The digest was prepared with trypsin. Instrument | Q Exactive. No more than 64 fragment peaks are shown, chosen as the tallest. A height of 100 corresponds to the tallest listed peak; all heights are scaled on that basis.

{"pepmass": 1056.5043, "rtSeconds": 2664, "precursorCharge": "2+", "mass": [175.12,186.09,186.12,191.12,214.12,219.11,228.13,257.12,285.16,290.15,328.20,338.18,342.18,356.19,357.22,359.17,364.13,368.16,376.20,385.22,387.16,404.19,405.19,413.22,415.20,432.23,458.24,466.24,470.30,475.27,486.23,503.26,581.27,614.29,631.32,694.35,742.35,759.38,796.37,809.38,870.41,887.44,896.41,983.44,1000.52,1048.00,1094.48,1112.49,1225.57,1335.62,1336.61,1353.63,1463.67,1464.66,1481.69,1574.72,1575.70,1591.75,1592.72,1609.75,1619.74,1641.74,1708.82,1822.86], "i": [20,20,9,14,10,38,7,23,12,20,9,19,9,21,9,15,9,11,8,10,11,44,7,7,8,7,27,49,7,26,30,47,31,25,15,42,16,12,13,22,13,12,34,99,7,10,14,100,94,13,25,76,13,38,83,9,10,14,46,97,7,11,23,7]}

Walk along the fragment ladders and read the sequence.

The precursor sits at m/z 1056.5043 with charge 2+, so the neutral mass is 2110.994 Da.

y series, C-terminal residue first, counted from water plus a proton (19.018):
y1 175.12: +156.10 = R
y2 338.18: +163.06 = Y
y3 466.24: +128.06 = Q
y4 581.27: +115.03 = D
y5 694.35: +113.08 = L/I
y6 809.38: +115.03 = D
y7 896.41: +87.03 = S
y8 983.44: +87.03 = S
y9 1112.49: +129.05 = E
y10 1225.57: +113.08 = L/I
y11 1353.63: +128.06 = Q
y12 1481.69: +128.06 = Q
y13 1609.75: +128.06 = Q
y14 1708.82: +99.07 = V
y15 1822.86: +114.04 = N
MH+ exceeds the last y ion by 289.14, corresponding to an unresolved gap

Reading the b ions from the N-terminus, with a proton (1.007) as the start:
b2 219.11: +218.10 = a gap, perhaps A + F
b3 290.15: +71.04 = A
b4 404.19: +114.04 = N
b5 503.26: +99.07 = V
b6 631.32: +128.06 = Q
b7 759.38: +128.06 = Q
b8 887.44: +128.06 = Q
b9 1000.52: +113.08 = L/I

Partial sequence: <gap 218.10>ANVQQQLESSDLDQYR. I and L are not distinguished.

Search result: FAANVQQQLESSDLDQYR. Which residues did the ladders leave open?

218.10 Da is FA, whose residues add up to 218.106.
Calculated mass 2110.992 Da; observed 2110.994 Da.

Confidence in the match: secure
Peak annotations:
  175.12 y1
  338.18 y2
  466.24 y3
  581.27 y4
  694.35 y5
  809.38 y6
  896.41 y7
  983.44 y8
  1112.49 y9
  1225.57 y10
  1353.63 y11
  1481.69 y12
  1609.75 y13
  1708.82 y14
  1822.86 y15
  219.11 b2
  290.15 b3
  404.19 b4
  503.26 b5
  631.32 b6
  759.38 b7
  887.44 b8
  1000.52 b9
  1094.48 y9-H2O
  1335.62 y11-H2O
  1336.61 y11-NH3
  1463.67 y12-H2O
  1464.66 y12-NH3
  1591.75 y13-H2O
  1592.72 y13-NH3
  796.37 y13-H2O 2+
  387.16 b4-NH3
  486.23 b5-NH3
  614.29 b6-NH3
  742.35 b7-NH3
  870.41 b8-NH3
  191.12 a2
  376.20 a4
  475.27 a5
  1048.00 parent-NH3 2+
  186.09 AN internal
  186.12 NV-CO internal
  214.12 NV internal
  228.13 VQ internal
  257.12 QQ internal
  285.16 ANV internal
  342.18 NVQ internal
  356.19 VQQ internal
  413.22 ANVQ internal